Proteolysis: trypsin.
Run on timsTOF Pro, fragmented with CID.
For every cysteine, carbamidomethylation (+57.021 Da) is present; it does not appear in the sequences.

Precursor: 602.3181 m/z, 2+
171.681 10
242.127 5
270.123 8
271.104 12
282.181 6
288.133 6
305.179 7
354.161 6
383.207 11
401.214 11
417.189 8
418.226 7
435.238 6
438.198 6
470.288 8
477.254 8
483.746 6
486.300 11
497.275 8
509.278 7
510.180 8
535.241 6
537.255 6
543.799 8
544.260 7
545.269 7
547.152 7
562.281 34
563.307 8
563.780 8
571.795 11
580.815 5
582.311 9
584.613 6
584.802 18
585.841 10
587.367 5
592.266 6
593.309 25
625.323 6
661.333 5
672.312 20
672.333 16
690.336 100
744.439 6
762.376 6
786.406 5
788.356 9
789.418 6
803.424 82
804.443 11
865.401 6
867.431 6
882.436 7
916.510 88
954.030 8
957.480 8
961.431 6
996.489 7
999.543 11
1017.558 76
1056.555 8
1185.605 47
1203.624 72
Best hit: unknown